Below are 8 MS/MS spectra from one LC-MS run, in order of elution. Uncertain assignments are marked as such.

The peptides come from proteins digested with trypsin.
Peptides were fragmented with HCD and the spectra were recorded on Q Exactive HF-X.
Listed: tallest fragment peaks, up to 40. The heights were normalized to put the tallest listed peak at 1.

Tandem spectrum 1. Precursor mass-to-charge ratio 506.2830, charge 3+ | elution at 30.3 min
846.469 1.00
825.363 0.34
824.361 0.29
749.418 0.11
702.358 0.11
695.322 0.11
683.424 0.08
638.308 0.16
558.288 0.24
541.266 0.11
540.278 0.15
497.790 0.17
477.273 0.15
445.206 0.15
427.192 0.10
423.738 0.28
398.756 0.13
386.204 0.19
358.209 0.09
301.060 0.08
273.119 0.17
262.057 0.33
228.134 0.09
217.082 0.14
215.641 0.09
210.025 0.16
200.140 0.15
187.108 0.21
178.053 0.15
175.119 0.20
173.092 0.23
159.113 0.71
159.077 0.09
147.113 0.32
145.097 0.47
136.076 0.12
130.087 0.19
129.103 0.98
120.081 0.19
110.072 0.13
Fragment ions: no ion series assigned
Best match: unassigned

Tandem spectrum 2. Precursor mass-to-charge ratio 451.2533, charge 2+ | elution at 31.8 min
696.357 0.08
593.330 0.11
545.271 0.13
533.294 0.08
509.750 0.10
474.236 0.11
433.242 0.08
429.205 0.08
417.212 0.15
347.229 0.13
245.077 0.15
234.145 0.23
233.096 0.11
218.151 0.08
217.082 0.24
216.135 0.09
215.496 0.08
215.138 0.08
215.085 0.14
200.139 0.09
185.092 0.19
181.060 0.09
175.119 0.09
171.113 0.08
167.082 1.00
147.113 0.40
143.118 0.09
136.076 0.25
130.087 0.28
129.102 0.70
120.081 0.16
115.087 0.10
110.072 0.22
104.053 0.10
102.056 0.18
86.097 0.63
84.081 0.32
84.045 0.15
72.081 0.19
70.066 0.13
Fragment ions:
72.08: Imm-V
84.05: Imm-E-H2O
84.08: Imm-K-NH3
86.10: Imm-L/I
102.06: Imm-E
129.10: y(1)-H2O+
130.09: y(1)-NH3+
147.11: y(1)+
200.14: a(2)+
Best match: LNDEALVK (0.30)

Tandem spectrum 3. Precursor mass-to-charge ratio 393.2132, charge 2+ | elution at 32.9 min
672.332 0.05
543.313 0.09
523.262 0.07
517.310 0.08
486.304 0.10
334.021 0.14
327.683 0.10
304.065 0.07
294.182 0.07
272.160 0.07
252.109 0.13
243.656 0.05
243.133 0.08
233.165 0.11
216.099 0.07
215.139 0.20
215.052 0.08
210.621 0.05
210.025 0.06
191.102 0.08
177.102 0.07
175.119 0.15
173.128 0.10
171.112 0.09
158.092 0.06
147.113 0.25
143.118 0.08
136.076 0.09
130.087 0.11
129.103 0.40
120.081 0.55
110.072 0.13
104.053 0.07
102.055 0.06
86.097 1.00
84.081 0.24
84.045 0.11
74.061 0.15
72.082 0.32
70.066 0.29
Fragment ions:
74.06: Imm-T
84.08: Imm-K-NH3
86.10: Imm-L/I
120.08: Imm-F
129.10: y(1)-H2O+
130.09: y(1)-NH3+
136.08: Imm-Y
143.12: a(2)+
147.11: y(1)+
171.11: b(2)+
216.10: internal GTG
272.16: b(3)+
294.18: y(2)+
672.33: y(6)+
Best match: LGTGYFK (0.70)

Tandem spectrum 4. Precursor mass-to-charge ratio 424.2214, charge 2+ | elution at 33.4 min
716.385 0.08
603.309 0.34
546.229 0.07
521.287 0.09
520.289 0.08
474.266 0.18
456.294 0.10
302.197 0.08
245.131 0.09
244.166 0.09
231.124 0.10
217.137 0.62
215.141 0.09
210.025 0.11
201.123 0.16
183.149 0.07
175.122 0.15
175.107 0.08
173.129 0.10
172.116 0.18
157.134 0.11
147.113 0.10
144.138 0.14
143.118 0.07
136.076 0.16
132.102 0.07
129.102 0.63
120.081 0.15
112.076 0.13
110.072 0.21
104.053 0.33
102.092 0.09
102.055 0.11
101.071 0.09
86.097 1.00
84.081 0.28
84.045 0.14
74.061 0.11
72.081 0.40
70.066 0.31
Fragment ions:
72.08: Imm-V
84.05: Imm-E-H2O
86.10: Imm-L/I
102.06: Imm-E
104.05: Imm-M
217.14: a(2)+
245.13: b(2)+
474.27: y(4)+
603.31: y(5)+
716.39: y(6)+
Best match: MLEAVRE (0.50)

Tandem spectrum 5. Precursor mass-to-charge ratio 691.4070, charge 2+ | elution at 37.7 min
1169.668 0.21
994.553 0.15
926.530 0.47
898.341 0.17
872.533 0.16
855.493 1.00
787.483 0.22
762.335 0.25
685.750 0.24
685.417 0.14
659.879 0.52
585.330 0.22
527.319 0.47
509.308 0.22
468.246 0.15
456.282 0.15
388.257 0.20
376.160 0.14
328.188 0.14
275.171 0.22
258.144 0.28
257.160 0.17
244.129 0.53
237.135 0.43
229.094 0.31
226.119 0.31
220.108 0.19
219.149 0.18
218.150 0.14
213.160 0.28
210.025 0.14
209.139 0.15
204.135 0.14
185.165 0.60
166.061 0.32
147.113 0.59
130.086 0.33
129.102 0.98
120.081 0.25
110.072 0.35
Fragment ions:
129.10: y(1)-H2O+
130.09: y(1)-NH3+
147.11: y(1)+
185.17: a(2)+
213.16: b(2)+
244.13: internal DK
257.16: y(2)-H2O+
258.14: y(2)-NH3+
275.17: y(2)+
328.19: b(3)+
388.26: y(3)+
456.28: b(4)+
468.25: internal PE(+14.02)QV
509.31: b(5)-H2O+
527.32: b(5)+
585.33: y(10)++
855.49: y(7)+
926.53: y(8)+
994.55: b(9)+
Best match: LVDKAPE(+14.02)QVIQK (0.80)

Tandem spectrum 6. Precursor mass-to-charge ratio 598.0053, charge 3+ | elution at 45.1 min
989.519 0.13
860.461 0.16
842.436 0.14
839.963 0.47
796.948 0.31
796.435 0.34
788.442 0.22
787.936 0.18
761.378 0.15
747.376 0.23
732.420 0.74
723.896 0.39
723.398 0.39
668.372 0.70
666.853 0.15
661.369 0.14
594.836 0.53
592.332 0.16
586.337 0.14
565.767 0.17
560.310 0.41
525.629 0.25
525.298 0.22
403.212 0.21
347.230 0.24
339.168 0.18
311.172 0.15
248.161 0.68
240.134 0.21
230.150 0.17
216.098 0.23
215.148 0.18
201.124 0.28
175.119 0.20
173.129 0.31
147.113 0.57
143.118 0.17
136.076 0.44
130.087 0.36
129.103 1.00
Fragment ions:
129.10: y(1)-H2O+
130.09: y(1)-NH3+
147.11: y(1)+
339.17: b(6)++
560.31: y(15)+++
592.33: precursor-NH3+++
839.96: y(15)++
Best match: LPDHDVVLRADISTIK (0.30); or VFVKEIEEPGR(+14.02)FSLK (0.10); or VFVK(+14.02)EIEEPGRFSLK (0.05)

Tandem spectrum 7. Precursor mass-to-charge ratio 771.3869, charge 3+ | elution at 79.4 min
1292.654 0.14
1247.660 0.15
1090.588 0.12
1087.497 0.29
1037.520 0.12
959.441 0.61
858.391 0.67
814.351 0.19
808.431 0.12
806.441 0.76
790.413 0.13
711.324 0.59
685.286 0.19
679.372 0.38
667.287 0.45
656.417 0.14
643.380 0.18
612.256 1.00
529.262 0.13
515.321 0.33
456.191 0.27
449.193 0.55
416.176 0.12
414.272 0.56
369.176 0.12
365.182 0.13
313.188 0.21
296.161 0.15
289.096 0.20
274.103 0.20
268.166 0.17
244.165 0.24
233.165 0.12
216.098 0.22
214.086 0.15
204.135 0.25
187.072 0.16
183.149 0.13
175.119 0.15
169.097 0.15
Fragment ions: no ion series assigned
Best match: no reliable match

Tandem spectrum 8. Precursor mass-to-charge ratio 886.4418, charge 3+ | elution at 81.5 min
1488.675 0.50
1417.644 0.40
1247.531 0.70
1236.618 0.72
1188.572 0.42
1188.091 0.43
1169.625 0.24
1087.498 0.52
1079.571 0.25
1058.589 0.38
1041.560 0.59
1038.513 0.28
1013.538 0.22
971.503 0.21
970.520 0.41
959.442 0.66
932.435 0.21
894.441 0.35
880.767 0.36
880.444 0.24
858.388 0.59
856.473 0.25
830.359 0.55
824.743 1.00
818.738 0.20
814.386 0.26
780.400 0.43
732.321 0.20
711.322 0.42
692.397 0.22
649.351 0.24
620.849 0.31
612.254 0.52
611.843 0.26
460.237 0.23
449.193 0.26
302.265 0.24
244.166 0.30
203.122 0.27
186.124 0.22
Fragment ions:
244.17: y(2)+
880.44: precursor-H2O+++
880.77: precursor-NH3+++
1087.50: y(22)++
1169.63: b(11)+
1188.57: y(12)+
Best match: VILASDPETDKAAASMNVAVGSGNDPK (0.30)